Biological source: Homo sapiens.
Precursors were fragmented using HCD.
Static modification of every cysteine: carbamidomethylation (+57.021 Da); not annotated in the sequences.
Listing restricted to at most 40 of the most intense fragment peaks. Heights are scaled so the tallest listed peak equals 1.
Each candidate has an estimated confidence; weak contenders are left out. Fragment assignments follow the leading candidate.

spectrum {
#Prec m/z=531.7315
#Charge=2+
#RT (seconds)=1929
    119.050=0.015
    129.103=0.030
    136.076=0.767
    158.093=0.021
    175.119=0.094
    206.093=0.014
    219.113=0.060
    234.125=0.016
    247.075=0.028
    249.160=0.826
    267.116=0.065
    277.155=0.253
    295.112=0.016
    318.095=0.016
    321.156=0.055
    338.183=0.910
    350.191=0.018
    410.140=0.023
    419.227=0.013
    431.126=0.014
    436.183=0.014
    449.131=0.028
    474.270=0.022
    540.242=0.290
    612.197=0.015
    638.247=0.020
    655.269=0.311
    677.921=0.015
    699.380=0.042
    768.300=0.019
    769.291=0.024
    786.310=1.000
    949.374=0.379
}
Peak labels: {"y1 +R": 175.119, "y2 +Y": 338.183, "y4 +SD": 540.242, "y5 +D": 655.269, "y6 +M": 786.310, "y7 +Y": 949.374, "b2 +IY": 277.155, "y1-NH3": 158.093, "y2-NH3": 321.156, "y3-NH3": 436.183, "y5-NH3": 638.247, "y6-H2O": 768.300, "y6-NH3": 769.291, "a2": 249.160, "internal MD": 247.075, "internal YM-CO": 267.116, "internal YM": 295.112, "internal DSD": 318.095, "internal YMD": 410.140, "internal MDSD": 449.131, "immonium Y": 136.076}
Proposed sequence: IYMDSDYR (confidence 99%)
Modified residues: none
Precursor error: -0.3 ppm
Organism: Homo sapiens